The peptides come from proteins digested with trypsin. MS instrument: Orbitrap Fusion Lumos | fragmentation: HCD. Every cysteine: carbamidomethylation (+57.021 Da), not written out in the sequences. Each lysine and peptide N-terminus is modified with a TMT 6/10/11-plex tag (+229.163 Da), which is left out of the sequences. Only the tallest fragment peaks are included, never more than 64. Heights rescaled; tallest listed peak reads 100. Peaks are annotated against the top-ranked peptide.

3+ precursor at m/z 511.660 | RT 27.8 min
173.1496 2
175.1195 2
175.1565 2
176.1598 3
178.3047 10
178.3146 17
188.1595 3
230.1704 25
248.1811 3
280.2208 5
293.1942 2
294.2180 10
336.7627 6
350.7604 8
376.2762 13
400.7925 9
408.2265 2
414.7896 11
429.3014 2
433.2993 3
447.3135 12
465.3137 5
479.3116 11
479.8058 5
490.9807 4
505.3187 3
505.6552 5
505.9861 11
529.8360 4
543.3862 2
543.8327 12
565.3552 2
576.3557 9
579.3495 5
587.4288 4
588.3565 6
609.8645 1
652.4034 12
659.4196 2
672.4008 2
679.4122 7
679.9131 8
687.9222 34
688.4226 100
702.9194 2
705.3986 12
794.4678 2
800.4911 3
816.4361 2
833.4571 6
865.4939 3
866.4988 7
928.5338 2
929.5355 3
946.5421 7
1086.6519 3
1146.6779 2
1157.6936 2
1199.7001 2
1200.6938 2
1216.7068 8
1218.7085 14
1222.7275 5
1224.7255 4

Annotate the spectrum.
{"376.2762": "y1 +K", "447.3135": "y2 +A", "576.3557": "y3 +E", "705.3986": "y4 +E", "833.4571": "y5 +Q", "946.5421": "y6 +L", "587.4288": "b1 +K", "294.2180": "b1++", "350.7604": "b2++ +L", "414.7896": "b3++ +Q", "479.3116": "b4++ +E", "1086.6519": "b5 +E", "543.8327": "b5++", "1157.6936": "b6 +A", "579.3495": "b6++", "429.3014": "y2-H2O", "816.4361": "y5-NH3", "408.2265": "y5-H2O++", "928.5338": "y6-H2O", "505.6552": "precursor-H2O+++", "505.9861": "precursor-NH3+++", "230.1704": "cleaved tag"}

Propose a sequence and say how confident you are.
KLQEEAK
P(correct): 99%
Not ruled out: none in contention

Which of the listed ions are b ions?
b1, b2, b3, b4, b5 and b6.

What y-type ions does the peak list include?
y1, y2, y3, y4, y5 and y6.

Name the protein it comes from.
Inactive protein RESTRICTED TEV MOVEMENT 2 (RTM2, D5K211), residues 165 to 171; number of other genes with the same peptide: 2.

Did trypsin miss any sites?
Yes; the enzyme missed 1, after K1.